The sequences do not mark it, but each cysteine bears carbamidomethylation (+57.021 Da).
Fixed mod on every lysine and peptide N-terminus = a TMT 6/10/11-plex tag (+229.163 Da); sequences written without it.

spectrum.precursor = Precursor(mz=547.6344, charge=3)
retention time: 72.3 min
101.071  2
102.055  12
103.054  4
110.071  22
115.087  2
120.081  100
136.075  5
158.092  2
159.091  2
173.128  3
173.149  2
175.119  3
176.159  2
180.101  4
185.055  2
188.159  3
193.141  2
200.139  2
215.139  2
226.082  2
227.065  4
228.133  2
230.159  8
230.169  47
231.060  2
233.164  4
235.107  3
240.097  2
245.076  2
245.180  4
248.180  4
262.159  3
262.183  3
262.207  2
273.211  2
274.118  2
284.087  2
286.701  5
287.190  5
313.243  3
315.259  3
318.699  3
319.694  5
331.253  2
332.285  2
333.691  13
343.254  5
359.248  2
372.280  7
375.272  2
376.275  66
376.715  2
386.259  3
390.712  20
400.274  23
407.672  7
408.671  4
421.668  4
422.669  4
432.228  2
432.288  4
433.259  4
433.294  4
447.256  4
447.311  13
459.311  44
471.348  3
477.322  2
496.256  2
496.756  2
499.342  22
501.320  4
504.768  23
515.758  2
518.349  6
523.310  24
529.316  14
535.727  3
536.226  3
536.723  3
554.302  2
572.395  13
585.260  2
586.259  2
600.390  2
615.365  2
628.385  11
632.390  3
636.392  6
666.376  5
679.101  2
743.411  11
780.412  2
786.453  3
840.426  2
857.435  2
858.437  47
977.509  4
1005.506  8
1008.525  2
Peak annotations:
m/z 376.275: y_1 +K
m/z 523.310: y_2 +M[Oxidation]
m/z 262.159: y_2++
m/z 636.392: y_3 +L
m/z 318.699: y_3++
m/z 287.190: b_1 +G
m/z 400.274: b_2 +L
m/z 499.342: b_3 +V
m/z 628.385: b_4 +E
m/z 743.411: b_5 +D
m/z 858.437: b_6 +D
m/z 1005.506: b_7 +F
m/z 359.248: y_1-NH3
m/z 459.311: y_2-CH4SO
m/z 230.159: y_2-CH4SO++
m/z 572.395: y_3-CH4SO
m/z 286.701: y_3-CH4SO++
m/z 840.426: b_6-H2O
m/z 372.280: a_2
m/z 471.348: a_3
m/z 600.390: a_4
m/z 977.509: a_7
m/z 227.065: ED-H2O internal
m/z 231.060: DD internal
m/z 245.076: ED internal
m/z 102.055: imm E
m/z 120.081: imm F
m/z 230.169: cleaved tag
Shortlist:
  GLVEDDFLM[Oxidation]K: 0.99
Mods: oxidation on M9
Chemical formula: C68[13C]8H123N13[15N]2O22S
Precursor mass error: -5.1 ppm
Intensity explained: 62%
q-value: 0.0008
Protein: Myotubularin-related protein 5 (Sbf1, Q6ZPE2)
Protein positions: 409-418
Neutral mass: 1639.881 Da
Residues whose order the peaks leave open: none

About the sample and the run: The analysed material came from Mus musculus. Conditions of this sample: material: CD4+ T cell blasts; extract: streptavidin affinity purification; mixed: p110δ-AviTag vs control pull-down, unstimulated vs TCR-stimulated. Protease for the digest: trypsin. Recorded with HCD fragmentation (instrument: Q Exactive Plus).